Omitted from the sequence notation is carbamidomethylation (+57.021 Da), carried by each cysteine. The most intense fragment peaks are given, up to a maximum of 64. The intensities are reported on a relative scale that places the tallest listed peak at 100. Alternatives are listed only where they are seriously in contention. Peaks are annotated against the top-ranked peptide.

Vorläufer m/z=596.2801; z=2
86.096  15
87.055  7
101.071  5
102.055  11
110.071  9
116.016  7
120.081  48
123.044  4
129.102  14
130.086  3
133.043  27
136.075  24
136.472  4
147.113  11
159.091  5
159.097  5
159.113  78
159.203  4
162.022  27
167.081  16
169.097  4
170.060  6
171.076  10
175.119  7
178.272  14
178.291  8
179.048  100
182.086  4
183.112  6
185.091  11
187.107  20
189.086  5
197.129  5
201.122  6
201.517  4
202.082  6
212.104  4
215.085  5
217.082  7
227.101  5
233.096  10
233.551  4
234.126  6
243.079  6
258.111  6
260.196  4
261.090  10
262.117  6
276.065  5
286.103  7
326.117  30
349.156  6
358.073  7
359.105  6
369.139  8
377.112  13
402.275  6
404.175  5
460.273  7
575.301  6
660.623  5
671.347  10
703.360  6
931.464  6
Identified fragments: y1+ = 147.113; y2+ = 260.196; y4+ = 460.273; y5+ = 575.301; y6+ = 703.360; y8+ = 931.464; b2+ = 261.090; y1-H2O+ = 129.102; y1-NH3+ = 130.086; b2-H2O+ = 243.079; a1+ = 102.055; a2+ = 233.096; imm(L/I) = 86.096; imm(Q) = 101.071
Possible identities:
* EMEVQDAELK, fairly high, 90%
Chemical formula: C49H82N12O20S
Calculated mass: 1190.5489 Da
Mass error: -2.7 ppm
Backbone bonds with an ion: 6 of 9
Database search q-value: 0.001
Organism: Homo sapiens
Observed mass: 1190.546 Da
Order not shown by the fragments: E1-M2, E3-V4, A7-E8

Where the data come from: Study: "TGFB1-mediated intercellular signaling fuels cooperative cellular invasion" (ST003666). Source species: Homo sapiens. Sample details: material: conditioned medium; strain: leader subpopulation. Enzyme used for proteolysis: trypsin. How were the spectra acquired? On Thermo Orbitrap Fusion Lumos Tribrid, using HCD.